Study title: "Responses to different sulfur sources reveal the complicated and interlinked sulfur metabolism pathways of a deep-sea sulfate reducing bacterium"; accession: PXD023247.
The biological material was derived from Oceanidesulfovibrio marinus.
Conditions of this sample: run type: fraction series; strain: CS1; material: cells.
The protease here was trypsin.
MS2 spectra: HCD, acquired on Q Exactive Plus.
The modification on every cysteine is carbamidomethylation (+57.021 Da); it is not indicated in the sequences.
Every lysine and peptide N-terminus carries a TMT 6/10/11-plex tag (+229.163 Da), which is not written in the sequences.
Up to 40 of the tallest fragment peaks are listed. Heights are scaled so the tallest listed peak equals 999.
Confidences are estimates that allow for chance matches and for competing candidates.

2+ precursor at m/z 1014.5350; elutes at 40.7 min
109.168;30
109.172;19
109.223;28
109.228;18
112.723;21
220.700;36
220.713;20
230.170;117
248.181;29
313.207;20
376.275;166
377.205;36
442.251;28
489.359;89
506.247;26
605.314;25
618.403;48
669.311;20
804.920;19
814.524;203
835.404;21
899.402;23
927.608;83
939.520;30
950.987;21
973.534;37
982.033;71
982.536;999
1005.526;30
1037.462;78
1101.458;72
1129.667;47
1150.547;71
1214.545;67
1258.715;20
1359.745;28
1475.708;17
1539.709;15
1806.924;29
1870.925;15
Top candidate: M(ox)EYTESDIPVEIK
Reliability: very strong
PTMs: oxidation on M1; Elemental formula: C84[13C]8H148N16[15N]2O30S; Monoisotopic mass: 2027.0539 Da; Precursor error: +0.8 ppm; Explained intensity: 84%; Backbone bonds with an ion: 10 of 12; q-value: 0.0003; Protein match: Uncharacterized protein (DQK91_11690, A0A6P1ZI58); Measured neutral mass: 2027.055 Da; Specificity: one end was not made by the enzyme; Stretches of unproven order: S6-D7, P9-V10
Annotated peaks: 982.536 (prec-CH4SO 2+), 814.524 (y5), 376.275 (y1), 230.170 (cleaved tag), 489.359 (y2), 927.608 (y6), 1037.462 (b7-CH4SO), 1101.458 (b7), 1150.547 (b8-CH4SO), 1214.545 (b8), 618.403 (y3), 1129.667 (y8), 377.205 (b1), 1005.526 (prec-H2O 2+), 1359.745 (y10), 442.251 (b2-CH4SO), 506.247 (b2), 605.314 (b3-CH4SO), 899.402 (b5), 835.404 (b5-CH4SO), 669.311 (b3), 1258.715 (y9), 1475.708 (b11-CH4SO), 1539.709 (b11)